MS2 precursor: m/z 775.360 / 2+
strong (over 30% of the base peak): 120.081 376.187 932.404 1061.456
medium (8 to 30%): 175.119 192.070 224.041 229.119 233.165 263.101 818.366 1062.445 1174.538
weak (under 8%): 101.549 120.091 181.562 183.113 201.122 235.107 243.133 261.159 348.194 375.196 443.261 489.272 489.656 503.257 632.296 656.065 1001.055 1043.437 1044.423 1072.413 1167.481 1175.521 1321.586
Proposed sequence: IDFIENGEEQAER - 99%
Molecular formula: C65H100N18O26
Intensity explained: 84%
Bond coverage: 9 of 12
Protein's organism: Bacillus subtilis
Stretches of unproven order: I1-D2, G7-E8, A11-E12
Marked peaks:
  120.081 imm(F)
  175.119 y1
  201.122 a2
  229.119 b2
  233.165 internal-FI-CO
  235.107 internal-DF-CO
  243.133 internal-IE
  261.159 internal-FI
  263.101 internal-DF
  348.194 a3
  375.196 y3
  376.187 b3
  489.272 b4
  503.257 y4
  632.296 y5
  818.366 y7
  932.404 y8
  1043.437 y9-H2O
  1044.423 y9-NH3
  1061.456 y9
  1174.538 y10
  1175.521 b10
  1321.586 y11

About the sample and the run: This one is from Bacillus subtilis subsp. subtilis str. 168. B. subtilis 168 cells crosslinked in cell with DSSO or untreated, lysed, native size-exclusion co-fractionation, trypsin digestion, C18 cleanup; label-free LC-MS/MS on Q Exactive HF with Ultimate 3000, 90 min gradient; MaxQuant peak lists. Sample conditions: strain: 168. The sample was digested using trypsin.